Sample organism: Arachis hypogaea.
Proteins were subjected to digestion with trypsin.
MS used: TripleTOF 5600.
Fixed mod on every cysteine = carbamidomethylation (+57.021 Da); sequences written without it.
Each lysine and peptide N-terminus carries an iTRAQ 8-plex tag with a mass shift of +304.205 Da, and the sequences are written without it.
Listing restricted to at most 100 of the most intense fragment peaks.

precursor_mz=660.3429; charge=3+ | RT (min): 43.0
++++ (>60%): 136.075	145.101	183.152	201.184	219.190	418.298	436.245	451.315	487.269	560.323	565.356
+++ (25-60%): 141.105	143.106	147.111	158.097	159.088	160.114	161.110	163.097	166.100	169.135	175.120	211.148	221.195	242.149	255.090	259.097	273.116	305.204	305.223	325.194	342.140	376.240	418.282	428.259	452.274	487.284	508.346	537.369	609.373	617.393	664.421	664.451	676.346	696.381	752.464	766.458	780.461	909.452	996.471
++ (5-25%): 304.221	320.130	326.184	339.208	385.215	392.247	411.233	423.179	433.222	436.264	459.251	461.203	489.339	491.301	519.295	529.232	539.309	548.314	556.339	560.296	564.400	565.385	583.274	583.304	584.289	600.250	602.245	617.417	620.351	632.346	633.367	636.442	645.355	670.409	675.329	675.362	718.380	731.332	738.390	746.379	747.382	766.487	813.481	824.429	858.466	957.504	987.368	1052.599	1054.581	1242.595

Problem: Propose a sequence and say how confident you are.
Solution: LFVFGDSYADTGNIR, probability 99%

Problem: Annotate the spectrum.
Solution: 136.08 [Imm-Y] | 175.12 [y1] | 385.22 [y3-17] | 418.30 [b1] | 537.37 [a2] | 560.32 [y5] | 565.36 [b2] | 636.44 [a3] | 664.42 [b3] | 675.33 [y6] | 746.38 [y7] | 909.45 [y8] | 996.47 [y9]

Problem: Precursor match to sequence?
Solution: theoretical_mz=660.3440; error=-1.7 ppm.